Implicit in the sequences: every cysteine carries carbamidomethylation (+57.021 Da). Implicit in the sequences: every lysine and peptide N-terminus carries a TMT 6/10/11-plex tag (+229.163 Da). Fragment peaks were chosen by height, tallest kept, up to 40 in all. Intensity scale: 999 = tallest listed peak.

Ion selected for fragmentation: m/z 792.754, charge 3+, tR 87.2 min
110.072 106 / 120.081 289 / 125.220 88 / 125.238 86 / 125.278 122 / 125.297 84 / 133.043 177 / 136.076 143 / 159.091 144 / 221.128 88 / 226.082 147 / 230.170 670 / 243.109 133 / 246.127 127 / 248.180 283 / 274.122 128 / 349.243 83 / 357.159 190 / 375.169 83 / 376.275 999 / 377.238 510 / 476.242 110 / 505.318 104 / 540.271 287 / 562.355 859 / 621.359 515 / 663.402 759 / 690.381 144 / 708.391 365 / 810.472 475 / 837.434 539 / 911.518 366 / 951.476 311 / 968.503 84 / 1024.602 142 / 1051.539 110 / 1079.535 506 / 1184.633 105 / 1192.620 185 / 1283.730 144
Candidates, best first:
1. FPFSENQLCLTFTWK (prob. 99%)
Modifications: only the fixed ones; Formula: C107[13C]8H168N22[15N]2O28S; Matched intensity: 83%; Cleavages seen: 13 of 14; Residues the ladder does not order: P2-F3
Peak assignments:
110.072 106 (unknown) / 120.081 289 (immonium F) / 125.220 88 (unknown) / 125.238 86 (unknown) / 125.278 122 (unknown) / 125.297 84 (unknown) / 133.043 177 (immonium C(cam)) / 136.076 143 (unknown) / 159.091 144 (immonium W) / 221.128 88 (unknown) / 226.082 147 (unknown) / 230.170 670 (intact tag) / 243.109 133 (internal NQ) / 246.127 127 (internal LC-CO) / 248.180 283 (unknown) / 274.122 128 (internal LC) / 349.243 83 (a1) / 357.159 190 (internal CLT-H2O) / 375.169 83 (internal CLT) / 376.275 999 (y1) / 377.238 510 (b1) / 476.242 110 (unknown) / 505.318 104 (unknown) / 540.271 287 (unknown) / 562.355 859 (y2) / 621.359 515 (b3) / 663.402 759 (y3) / 690.381 144 (b4-H2O) / 708.391 365 (b4) / 810.472 475 (y4) / 837.434 539 (b5) / 911.518 366 (y5) / 951.476 311 (b6) / 968.503 84 (unknown) / 1024.602 142 (y6) / 1051.539 110 (a7) / 1079.535 506 (b7) / 1184.633 105 (y7) / 1192.620 185 (b8) / 1283.730 144 (unknown)

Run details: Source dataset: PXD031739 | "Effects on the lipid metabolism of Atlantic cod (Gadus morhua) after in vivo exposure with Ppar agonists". The sample was sourced from Gadus morhua. The sample: material: liver. The enzyme used for digestion was trypsin. Data were collected with HCD fragmentation on Q Exactive.